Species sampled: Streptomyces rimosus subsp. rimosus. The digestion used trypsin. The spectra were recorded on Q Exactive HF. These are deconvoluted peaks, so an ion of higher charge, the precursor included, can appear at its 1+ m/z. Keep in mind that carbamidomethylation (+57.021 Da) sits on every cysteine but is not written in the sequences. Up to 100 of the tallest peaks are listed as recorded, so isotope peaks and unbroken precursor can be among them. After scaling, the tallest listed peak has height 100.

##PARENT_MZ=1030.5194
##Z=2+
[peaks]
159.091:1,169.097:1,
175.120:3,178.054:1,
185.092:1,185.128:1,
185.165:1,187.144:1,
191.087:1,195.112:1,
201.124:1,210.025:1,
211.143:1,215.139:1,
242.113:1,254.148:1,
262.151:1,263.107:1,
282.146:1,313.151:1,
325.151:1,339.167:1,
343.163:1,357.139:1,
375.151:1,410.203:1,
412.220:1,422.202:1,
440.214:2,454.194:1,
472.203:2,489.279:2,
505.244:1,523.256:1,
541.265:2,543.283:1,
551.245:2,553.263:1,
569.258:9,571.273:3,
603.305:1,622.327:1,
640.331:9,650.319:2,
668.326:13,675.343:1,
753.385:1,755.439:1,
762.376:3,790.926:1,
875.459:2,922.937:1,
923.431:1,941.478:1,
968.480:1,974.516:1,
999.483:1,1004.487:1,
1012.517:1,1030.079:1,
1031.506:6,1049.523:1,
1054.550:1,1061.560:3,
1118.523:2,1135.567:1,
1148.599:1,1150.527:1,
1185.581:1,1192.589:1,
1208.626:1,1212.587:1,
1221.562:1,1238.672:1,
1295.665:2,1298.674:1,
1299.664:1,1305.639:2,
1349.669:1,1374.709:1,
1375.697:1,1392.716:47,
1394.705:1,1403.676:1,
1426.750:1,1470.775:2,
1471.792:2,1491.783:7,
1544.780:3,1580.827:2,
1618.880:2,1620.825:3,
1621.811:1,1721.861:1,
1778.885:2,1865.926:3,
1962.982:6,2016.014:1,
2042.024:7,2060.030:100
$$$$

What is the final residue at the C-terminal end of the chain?
Residue: arginine (R).

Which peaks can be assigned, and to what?
y(1)+ = 175.120; y(2)+ = 262.151; y(4)+ = 489.279; y(6)+ = 675.343; y(7)+ = 762.376; y(8)+ = 875.459; y(10)+ = 1061.560; y(11)+ = 1208.626; y(12)+ = 1295.665; y(13)+ = 1392.716; y(14)+ = 1491.783; y(15)+ = 1620.825; y(16)+ = 1721.861; y(17)+ = 1778.885; y(18)+ = 1865.926; y(19)+ = 1962.982; b(2)+ = 195.112; b(3)+ = 282.146; b(4)+ = 339.167; b(5)+ = 440.214; b(6)+ = 569.258; b(7)+ = 668.326; b(10)+ = 999.483; b(12)+ = 1185.581; b(13)+ = 1298.674; y(13)-H2O+ = 1374.709; b(5)-H2O+ = 422.202; b(6)-H2O+ = 551.245; b(7)-H2O+ = 650.319; a(3)+ = 254.148; a(5)+ = 412.220; a(6)+ = 541.265; a(7)+ = 640.331; precursor+ = 2060.030; int(PS) = 185.092; int(IS) = 201.124; int(PSG) = 242.113; int(PSGT) = 343.163; int(SGTE) = 375.151; int(PSGTE) = 472.203; int(PSGTEV) = 571.273

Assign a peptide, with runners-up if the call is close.
- PPSGTEVPSFSVISGEQVSR, probability 0.99